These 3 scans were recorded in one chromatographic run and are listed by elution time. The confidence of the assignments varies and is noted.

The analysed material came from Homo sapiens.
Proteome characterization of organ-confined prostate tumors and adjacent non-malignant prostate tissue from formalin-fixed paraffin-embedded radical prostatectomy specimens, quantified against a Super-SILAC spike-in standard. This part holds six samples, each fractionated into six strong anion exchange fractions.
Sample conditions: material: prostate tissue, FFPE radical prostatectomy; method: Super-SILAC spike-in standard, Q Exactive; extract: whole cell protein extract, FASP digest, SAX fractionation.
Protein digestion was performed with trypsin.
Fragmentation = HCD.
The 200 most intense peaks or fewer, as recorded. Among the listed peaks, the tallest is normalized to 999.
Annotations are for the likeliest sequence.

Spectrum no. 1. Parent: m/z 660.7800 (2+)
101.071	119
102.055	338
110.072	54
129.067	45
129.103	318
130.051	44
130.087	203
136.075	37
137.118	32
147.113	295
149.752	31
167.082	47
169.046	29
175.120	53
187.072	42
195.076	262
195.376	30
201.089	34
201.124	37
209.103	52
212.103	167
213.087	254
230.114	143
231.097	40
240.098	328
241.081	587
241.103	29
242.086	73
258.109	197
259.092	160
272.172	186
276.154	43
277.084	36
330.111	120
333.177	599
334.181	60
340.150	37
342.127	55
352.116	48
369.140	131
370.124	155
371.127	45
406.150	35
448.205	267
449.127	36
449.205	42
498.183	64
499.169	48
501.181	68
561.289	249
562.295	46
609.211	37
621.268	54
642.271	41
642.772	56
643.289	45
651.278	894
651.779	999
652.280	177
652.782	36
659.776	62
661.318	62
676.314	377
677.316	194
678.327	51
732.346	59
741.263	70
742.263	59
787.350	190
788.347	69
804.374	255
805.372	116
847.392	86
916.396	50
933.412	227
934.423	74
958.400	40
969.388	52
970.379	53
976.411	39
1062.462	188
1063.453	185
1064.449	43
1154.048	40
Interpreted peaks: 651.779 precursor-H2O++ M+1 | 651.278 precursor-H2O++ | 333.177 y(3) | 241.081 b(2)-NH3 | 676.314 y(6) | 102.055 imm(E) | 240.098 b(2)-H2O | 129.103 y(1)-H2O | 147.113 y(1) | 448.205 y(4) | 804.374 y(7) | 561.289 y(5) | 933.412 y(8) | 130.087 y(1)-NH3 | 258.109 b(2) | 677.316 y(6) M+1 | 787.350 y(7)-NH3 | 1062.462 y(9) | 652.280 precursor-H2O++ M+2 | 259.092 internal EE | 370.124 b(3)-NH3 | 230.114 a(2) | 369.140 b(3)-H2O | 101.071 a(1) | 805.372 y(7) M+1 | 934.423 y(8) M+1 | 242.086 b(2)-NH3 M+1 | 741.263 b(6)-H2O | 788.347 y(7)-NH3 M+1 | 498.183 b(4)-H2O | 334.181 y(3) M+1 | 742.263 b(6)-H2O M+1 | 969.388 b(8)-H2O | 916.396 y(8)-NH3 | 499.169 b(4)-NH3 | 562.295 y(5) M+1 | 371.127 b(3)-NH3 M+1 | 276.154 y(2) | 449.205 y(4) M+1 | 187.072 internal GE | 231.097 internal EE-CO | 652.782 precursor-H2O++ M+3 | 241.103 b(2)-H2O M+1
Putative peptide: QEEEQDLDGEK at M+1
Probability: 90%
Molecular formula: C52H82N14O26
Intensity explained: 76%
Backbone bonds with an ion: 9 of 10

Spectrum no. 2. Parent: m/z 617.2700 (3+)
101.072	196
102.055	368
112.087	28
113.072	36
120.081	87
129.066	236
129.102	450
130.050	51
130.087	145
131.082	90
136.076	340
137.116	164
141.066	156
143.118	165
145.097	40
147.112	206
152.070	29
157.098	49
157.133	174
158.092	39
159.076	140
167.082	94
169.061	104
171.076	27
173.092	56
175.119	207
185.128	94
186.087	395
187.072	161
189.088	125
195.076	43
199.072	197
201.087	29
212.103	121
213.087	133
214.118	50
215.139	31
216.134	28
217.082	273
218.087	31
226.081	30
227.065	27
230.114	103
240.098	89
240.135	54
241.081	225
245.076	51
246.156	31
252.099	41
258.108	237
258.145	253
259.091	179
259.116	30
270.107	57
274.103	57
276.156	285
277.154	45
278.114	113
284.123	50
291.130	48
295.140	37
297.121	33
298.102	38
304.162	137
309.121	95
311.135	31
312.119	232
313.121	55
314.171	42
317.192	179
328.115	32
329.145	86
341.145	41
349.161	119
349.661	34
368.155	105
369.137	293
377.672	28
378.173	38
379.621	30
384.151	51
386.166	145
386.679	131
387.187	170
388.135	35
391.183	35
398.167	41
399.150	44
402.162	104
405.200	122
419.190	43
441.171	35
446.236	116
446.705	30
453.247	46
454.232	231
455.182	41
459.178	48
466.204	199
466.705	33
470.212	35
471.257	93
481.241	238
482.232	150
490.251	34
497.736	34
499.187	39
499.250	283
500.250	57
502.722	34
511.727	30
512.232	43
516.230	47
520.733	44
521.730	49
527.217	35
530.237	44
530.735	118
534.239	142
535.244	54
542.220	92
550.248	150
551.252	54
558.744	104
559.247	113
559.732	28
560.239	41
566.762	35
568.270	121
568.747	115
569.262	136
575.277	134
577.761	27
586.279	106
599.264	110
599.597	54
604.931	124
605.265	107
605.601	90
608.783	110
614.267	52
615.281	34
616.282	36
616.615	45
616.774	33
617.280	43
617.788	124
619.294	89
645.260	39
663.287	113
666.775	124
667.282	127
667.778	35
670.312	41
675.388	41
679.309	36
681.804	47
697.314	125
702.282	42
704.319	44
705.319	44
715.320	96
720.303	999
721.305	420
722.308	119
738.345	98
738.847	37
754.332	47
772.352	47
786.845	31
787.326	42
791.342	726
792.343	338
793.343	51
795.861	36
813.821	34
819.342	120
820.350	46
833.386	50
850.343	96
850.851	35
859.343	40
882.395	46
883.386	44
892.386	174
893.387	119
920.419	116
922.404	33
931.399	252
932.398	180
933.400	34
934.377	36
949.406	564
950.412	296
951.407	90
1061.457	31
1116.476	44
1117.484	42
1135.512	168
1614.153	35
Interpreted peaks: 720.303 y(6) | 791.342 y(7) | 949.406 y(9) | 129.102 y(1)-H2O | 721.305 y(6) M+1 | 186.087 internal GQ | 102.055 imm(E) | 792.343 y(7) M+1 | 950.412 y(9) M+1 | 369.137 b(4)-NH3 | 276.156 y(2) | 499.250 b(5) | 217.082 internal SE | 258.145 y(2)-H2O | 931.399 y(9)-H2O | 481.241 b(5)-H2O | 258.108 b(2) | 129.066 internal AG | 312.119 b(3)-NH3 | 241.081 b(2)-NH3 | 147.112 y(1) | 466.204 y(9)-H2O++ | 199.072 internal SE-H2O | 101.072 a(1) | 932.398 y(9)-H2O M+1 | 259.091 internal EE | 892.386 y(8) | 387.187 y(3)-H2O | 187.072 internal EG | 141.066 internal GT-H2O | 130.087 y(1)-NH3 | 386.166 b(4) | 534.239 y(4) | 159.076 internal GT | 667.282 y(13)-H2O++ M+1 | 697.314 b(7)-H2O | 189.088 internal SE-CO | 666.775 y(13)-H2O++ | 405.200 y(3) | 568.270 b(6)-H2O | 722.308 y(6) M+2 | 893.387 y(8) M+1 | 530.735 y(10)-H2O++ M+1 | 663.287 y(5) | 559.247 y(11)-H2O++ M+1 | 586.279 b(6) | 368.155 b(4)-H2O | 169.061 internal EG-H2O | 402.162 internal SEGQ | 558.744 y(11)-H2O++ | 230.114 a(2) | 715.320 b(7) | 471.257 a(5) | 951.407 y(9) M+2 | 131.082 internal GT-CO | 240.098 b(2)-H2O | 329.145 b(3) | 500.250 b(5) M+1 | 274.103 internal SEG | 173.092 internal TA | 313.121 b(3)-NH3 M+1 | 535.244 y(4) M+1 | 793.343 y(7) M+2 | 754.332 b(8)-H2O | 772.352 b(8) | 516.230 y(4)-H2O | 882.395 b(9)-H2O | 883.386 b(9)-NH3 | 1116.476 y(11)-H2O | 530.237 y(10)-H2O++ | 1117.484 y(11)-H2O M+1 | 145.097 internal TA-CO | 158.092 internal GQ-CO | 388.135 internal EEE | 933.400 y(9)-H2O M+2 | 466.705 y(9)-H2O++ M+1 | 311.135 b(3)-H2O | 218.087 internal SE M+1 | 201.087 internal EA
Putative peptide: QEAGISEGQGTAGEEEEK at M+1
Probability: 45%
Lower-ranked matches: QEAGISEGQ[+0.9840]GTAGEEEEK 40%

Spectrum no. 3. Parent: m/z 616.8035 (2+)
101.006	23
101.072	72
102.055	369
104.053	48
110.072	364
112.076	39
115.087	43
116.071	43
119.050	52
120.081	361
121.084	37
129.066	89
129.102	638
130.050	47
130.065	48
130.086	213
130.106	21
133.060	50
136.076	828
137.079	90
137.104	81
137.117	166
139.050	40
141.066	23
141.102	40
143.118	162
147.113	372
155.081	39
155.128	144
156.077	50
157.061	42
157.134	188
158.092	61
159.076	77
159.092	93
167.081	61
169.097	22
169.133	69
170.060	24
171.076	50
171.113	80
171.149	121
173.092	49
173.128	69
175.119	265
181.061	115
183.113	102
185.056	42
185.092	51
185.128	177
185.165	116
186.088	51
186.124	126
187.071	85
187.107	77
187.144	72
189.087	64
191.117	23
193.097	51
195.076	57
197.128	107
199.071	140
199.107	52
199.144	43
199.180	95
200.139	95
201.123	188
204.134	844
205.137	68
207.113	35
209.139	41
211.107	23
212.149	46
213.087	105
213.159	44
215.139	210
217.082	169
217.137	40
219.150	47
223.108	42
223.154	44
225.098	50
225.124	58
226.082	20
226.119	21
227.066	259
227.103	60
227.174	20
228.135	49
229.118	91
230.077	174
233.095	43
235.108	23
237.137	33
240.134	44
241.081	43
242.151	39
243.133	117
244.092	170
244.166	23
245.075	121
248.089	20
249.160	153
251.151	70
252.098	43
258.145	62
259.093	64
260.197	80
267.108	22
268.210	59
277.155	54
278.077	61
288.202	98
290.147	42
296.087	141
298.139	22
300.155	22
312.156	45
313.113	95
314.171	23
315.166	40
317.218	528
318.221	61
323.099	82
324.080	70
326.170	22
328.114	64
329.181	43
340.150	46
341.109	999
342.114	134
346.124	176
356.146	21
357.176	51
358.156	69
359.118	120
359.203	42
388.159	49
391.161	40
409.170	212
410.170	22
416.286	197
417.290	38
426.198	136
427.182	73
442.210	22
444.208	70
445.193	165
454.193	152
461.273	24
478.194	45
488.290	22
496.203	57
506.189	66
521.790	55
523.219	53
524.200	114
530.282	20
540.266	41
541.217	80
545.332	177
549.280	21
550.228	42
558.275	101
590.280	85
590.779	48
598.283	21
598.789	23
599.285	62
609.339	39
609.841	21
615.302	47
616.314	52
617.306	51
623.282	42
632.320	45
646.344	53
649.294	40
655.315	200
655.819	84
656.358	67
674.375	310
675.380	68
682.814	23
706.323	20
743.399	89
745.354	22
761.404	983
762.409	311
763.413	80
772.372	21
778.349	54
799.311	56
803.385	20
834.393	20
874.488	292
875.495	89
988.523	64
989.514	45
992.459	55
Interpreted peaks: 341.109 b(3)-H2O | 761.404 y(7) | 204.134 y(2) | 129.102 y(1)-H2O | 317.218 y(3) | 147.113 y(1) | 102.055 a(1) | 762.409 y(7) M+1 | 674.375 y(6) | 874.488 y(8) | 227.066 b(2)-H2O | 130.086 y(1)-NH3 | 416.286 y(4) | 201.123 internal LS | 545.332 y(5) | 346.124 internal SEE | 230.077 internal N[+0.9840]N | 217.082 a(2) | 445.193 internal SEEV | 143.118 internal LG-CO | 454.193 b(4)-H2O | 342.114 b(3)-H2O M+1 | 186.124 y(2)-H2O | 245.075 b(2) | 359.118 b(3) | 185.165 internal VL-CO | 183.113 internal LS-H2O | 200.139 internal NL-CO | 229.118 internal EV | 875.495 y(8) M+1 | 743.399 y(7)-H2O | 171.113 internal LG | 763.413 y(7) M+2 | 187.107 y(2)-NH3 | 444.208 internal NLSE | 173.128 internal LS-CO | 675.380 y(6) M+1 | 205.137 y(2) M+1 | 656.358 y(6)-H2O | 988.523 y(9) | 328.114 internal SEE-H2O | 259.093 internal EE | 318.221 y(3) M+1 | 799.311 b(7)-H2O | 228.135 internal NL | 213.159 internal VL | 241.081 internal EE-H2O | 329.181 y(6)-NH3++ | 315.166 internal NLS | 417.290 y(4) M+1 | 211.107 internal EV-H2O
Putative peptide: EN[+0.9840]NLSEEVLGK
Probability: 90%
Lower-ranked matches: ENN[+0.9840]LSEEVLGK 5%
Molecular formula: C51H85N13O22
Mass error: -0.6 ppm
Intensity explained: 49%
Backbone bonds with an ion: 9 of 10